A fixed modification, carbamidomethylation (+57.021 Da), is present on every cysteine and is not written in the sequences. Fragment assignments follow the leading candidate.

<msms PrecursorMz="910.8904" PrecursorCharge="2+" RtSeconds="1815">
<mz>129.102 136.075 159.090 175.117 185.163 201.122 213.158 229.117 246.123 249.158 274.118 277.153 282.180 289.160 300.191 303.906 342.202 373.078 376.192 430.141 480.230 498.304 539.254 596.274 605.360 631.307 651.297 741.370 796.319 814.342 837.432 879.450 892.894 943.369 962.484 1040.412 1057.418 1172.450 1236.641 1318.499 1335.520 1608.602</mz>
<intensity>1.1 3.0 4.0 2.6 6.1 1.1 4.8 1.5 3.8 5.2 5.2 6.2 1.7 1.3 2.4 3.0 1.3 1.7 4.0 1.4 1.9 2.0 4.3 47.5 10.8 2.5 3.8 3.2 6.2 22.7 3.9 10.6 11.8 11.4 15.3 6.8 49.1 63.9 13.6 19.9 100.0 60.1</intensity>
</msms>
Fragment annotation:
1335.520,y10
1172.450,y9
1057.418,y8
596.274,y5
814.342,y6
1318.499,y10-NH3
185.163,a2
274.118,int(SW)
213.158,b2
539.254,y4
159.090,imm W
376.192,y3
246.123,int(SW-CO)
136.075,imm Y
175.117,y1
300.191,b3
282.180,b3-H2O
289.160,y2
Best match: LVSWYDNEW[+31.9898]GYSNR
Assignment confidence: 0.90
Molecular formula: C82H109N21O27 | Theoretical neutral mass: 1819.7802 Da | Mass error: -7.6 ppm | Explained intensity: 65%

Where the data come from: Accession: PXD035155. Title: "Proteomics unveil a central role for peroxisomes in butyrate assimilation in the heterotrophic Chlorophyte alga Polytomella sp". Sample species: Polytomella sp. SAG 198.80. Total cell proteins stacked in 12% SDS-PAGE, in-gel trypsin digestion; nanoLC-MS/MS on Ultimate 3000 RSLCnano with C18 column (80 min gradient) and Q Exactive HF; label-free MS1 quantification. The digestion used trypsin. The measurements were made on Q Exactive HF.